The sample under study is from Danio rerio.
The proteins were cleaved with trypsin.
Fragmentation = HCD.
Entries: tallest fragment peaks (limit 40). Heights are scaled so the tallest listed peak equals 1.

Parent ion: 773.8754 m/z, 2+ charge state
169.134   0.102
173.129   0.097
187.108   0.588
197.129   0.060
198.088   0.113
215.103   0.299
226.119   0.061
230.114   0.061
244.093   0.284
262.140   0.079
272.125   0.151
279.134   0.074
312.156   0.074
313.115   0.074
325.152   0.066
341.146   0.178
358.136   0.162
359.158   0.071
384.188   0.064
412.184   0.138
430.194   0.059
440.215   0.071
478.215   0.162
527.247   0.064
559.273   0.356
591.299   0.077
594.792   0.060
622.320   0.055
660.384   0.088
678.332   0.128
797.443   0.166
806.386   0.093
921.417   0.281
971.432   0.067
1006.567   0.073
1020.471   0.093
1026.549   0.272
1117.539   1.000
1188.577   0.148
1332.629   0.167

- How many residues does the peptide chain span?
  A total of 15 residues.

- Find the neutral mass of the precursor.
  It comes to 1545.736 Da, via (m/z − 1.00728) × 2.

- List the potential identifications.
  DVGSAPVDQSISEDK, high, 90%

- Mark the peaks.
  int PV-CO at 169.13, a2 at 187.11, int PV at 197.13, b2 at 215.10, int DQ at 244.09, y2 at 262.14, b3 at 272.13, int PVD at 312.16, b4-H2O at 341.15, b4 at 359.16, b5-H2O at 412.18, b5 at 430.19, int PVDQ at 440.22, y4 at 478.22, b6 at 527.25, y10(2+) at 559.27, y5 at 591.30, y11(2+) at 594.79, y6 at 678.33, y7 at 806.39, y8 at 921.42, y10 at 1117.54, y11 at 1188.58, y13 at 1332.63

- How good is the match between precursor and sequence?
  The calculated value is m/z 773.8652, and the resulting error is +13.2 ppm.

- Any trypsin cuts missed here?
  None present.

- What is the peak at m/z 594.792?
  The peak at m/z 594.792 comes from y11(2+), that is, the last 11 residues (APVDQSISEDK), charge 2+.

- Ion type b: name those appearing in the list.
  b2, b3, b4, b5 and b6.